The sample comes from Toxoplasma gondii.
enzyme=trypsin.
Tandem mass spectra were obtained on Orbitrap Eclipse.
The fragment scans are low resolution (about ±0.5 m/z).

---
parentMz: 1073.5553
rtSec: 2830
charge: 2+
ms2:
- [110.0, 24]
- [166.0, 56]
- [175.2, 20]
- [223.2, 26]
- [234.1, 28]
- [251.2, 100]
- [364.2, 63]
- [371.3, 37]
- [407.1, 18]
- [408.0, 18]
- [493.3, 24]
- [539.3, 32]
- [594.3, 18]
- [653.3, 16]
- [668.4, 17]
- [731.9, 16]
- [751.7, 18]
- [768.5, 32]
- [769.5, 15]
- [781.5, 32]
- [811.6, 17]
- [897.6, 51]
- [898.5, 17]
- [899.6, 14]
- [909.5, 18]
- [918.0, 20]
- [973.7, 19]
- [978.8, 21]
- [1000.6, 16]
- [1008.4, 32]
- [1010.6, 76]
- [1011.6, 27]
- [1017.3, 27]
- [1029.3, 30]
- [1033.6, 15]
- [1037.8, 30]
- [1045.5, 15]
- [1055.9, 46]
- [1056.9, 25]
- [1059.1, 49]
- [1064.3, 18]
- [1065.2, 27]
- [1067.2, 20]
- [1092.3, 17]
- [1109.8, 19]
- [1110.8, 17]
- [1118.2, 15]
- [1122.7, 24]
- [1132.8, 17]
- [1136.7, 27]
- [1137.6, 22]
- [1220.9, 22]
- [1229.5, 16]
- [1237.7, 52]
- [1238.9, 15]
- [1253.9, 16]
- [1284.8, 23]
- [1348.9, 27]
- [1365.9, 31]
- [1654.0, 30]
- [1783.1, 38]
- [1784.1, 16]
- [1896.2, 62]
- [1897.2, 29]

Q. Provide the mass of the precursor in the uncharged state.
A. Neutral mass: 2145.096 Da; formula: (m/z − 1.00728) × 2.

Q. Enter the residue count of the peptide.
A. It contains 18 residues.

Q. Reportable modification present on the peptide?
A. Yes, namely carbamidomethylation on C5.

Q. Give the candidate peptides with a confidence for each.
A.
- IHLEC[+57.0215]QQQVIETQPAPVR (prob. 0.99)

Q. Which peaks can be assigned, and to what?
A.
  175.2 y1
  371.3 y3
  539.3 y5
  768.5 y7
  897.6 y8
  1010.6 y9
  1109.8 y10
  1237.7 y11
  1365.9 y12
  1654.0 y14
  1783.1 y15
  1896.2 y16
  1017.3 y17^2
  251.2 b2
  364.2 b3
  493.3 b4
  653.3 b5
  781.5 b6
  909.5 b7
  1037.8 b8
  1136.7 b9
  223.2 a2
  110.0 immonium H
  769.5 y7 M+1
  898.5 y8 M+1
  1011.6 y9 M+1
  1110.8 y10 M+1
  1137.6 b9 M+1
  1784.1 y15 M+1
  1897.2 y16 M+1

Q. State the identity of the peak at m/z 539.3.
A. Ion y5 is the peak at m/z 539.3: the last 5 residues (PAPVR), charge 1+.

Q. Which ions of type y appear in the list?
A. y1, y3, y5, y7, y8, y9, y10, y11, y12, y14, y15, y16 and y17.

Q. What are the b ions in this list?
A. b2, b3, b4, b5, b6, b7, b8 and b9.

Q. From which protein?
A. Multi-pass transmembrane protein (TGME49_267620, A0A125YH16), residues 180 to 197.